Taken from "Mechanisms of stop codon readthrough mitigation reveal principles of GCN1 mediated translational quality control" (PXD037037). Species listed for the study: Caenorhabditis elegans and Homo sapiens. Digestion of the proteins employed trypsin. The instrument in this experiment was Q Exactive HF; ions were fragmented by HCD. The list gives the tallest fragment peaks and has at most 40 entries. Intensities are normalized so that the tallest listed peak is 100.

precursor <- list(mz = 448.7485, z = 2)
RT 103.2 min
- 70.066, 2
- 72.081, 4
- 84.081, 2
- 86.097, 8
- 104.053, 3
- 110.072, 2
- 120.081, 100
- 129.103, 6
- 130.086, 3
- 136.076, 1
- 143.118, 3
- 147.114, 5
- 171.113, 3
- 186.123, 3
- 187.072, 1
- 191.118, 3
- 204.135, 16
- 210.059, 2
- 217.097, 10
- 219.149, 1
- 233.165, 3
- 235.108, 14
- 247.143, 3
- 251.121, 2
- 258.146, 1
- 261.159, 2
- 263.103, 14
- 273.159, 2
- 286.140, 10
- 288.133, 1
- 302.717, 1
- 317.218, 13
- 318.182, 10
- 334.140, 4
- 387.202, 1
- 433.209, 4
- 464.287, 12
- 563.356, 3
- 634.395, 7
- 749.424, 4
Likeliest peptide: FDAVFLGK
Certainty: firm
Modifications: none; Elemental formula: C44H65N9O11; Intensity explained: 89%; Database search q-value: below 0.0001; Protein's organism: Caenorhabditis elegans; Measured neutral mass: 895.482 Da; Order not shown by the fragments: none
Annotation:
m/z 72.081: imm(V)
m/z 84.081: imm(K-NH3)
m/z 86.097: imm(L/I)
m/z 120.081: imm(F)
m/z 129.103: y1-H2O
m/z 130.086: y1-NH3
m/z 143.118: AV-CO internal
m/z 147.114: y1
m/z 171.113: AV internal
m/z 186.123: y2-H2O
m/z 187.072: DA internal
m/z 204.135: y2
m/z 219.149: VF-CO internal
m/z 233.165: FL-CO internal
m/z 235.108: a2
m/z 247.143: VF internal
m/z 261.159: FL internal
m/z 263.103: b2
m/z 286.140: DAV internal
m/z 317.218: y3
m/z 318.182: AVF internal
m/z 334.140: b3
m/z 433.209: b4
m/z 464.287: y4
m/z 563.356: y5
m/z 634.395: y6
m/z 749.424: y7